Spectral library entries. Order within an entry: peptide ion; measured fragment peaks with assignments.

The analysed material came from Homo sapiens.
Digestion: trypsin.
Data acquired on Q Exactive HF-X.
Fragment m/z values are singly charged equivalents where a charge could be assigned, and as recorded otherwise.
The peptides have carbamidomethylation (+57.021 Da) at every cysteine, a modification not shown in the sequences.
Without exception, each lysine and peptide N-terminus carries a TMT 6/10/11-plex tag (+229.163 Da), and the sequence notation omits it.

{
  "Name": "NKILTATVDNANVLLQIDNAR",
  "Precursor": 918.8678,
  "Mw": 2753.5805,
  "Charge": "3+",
  "msms": [[175.119, 22, "y(1)"], [230.170, 27, "intact tag"], [246.156, 12, "y(2)"], [360.199, 41, "y(3)"], [376.275, 14], [475.226, 10, "y(4)"], [561.347, 11], [588.309, 13, "y(5)"], [701.471, 15, "b(2)"], [716.368, 25, "y(6)"], [786.559, 18, "a(3)"], [814.554, 29, "b(3)"], [816.501, 21], [829.453, 37, "y(7)"], [876.494, 34], [901.554, 78], [902.472, 17], [927.639, 40, "b(4)"], [942.537, 54, "y(8)"], [1028.687, 54, "b(5)"], [1041.604, 17, "y(9)"], [1071.729, 11, "a(6)"], [1099.725, 59, "b(6)"], [1155.648, 29, "y(10)"], [1156.740, 10], [1172.778, 12, "a(7)"], [1182.760, 25, "b(7)-H2O"], [1200.772, 78, "b(7)"], [1226.682, 11, "y(11)"], [1281.830, 17, "b(8)-H2O"], [1299.840, 19, "b(8)"], [1340.726, 18, "y(12)"], [1414.868, 100, "b(9)"], [1455.752, 21, "y(13)"], [1528.911, 59, "b(10)"], [1599.948, 44, "b(11)"], [1696.967, 21, "b(12)-NH3"], [1713.990, 56, "b(12)"], [1813.057, 17, "b(13)"], [2737.564, 11]]
}
Assignment confidence: very strong

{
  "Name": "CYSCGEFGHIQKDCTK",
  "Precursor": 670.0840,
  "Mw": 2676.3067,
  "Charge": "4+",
  "msms": [[110.071, 62, "imm H"], [120.081, 41, "imm F"], [230.170, 56, "intact tag"], [376.276, 18, "y(1)"], [390.201, 14, "b(1)"], [553.265, 16, "b(2)"], [637.352, 24, "y(3)"], [640.297, 15, "b(3)"], [752.383, 12, "y(4)"], [761.404, 29], [800.328, 14, "b(4)"], [857.349, 25, "b(5)"], [958.397, 15, "a(6)"], [986.393, 51, "b(6)"], [1016.614, 17], [1020.647, 18], [1109.641, 26, "y(5)"], [1133.460, 17, "b(7)"], [1163.684, 12], [1190.483, 45, "b(8)"], [1194.663, 12], [1220.674, 20, "y(6)-NH3"], [1237.700, 77, "y(6)"], [1248.609, 87], [1299.547, 29, "a(9)"], [1327.541, 20, "b(9)"], [1350.785, 100, "y(7)"], [1487.842, 42, "y(8)"], [1544.864, 47, "y(9)"], [1691.933, 25, "y(10)"], [1805.070, 21], [1852.883, 34], [1945.153, 14], [2008.131, 90], [2009.007, 48], [2366.225, 14], [2522.189, 21], [2522.345, 65], [2677.325, 73, "parent"], [2678.468, 68]]
}
Assignment confidence: very strong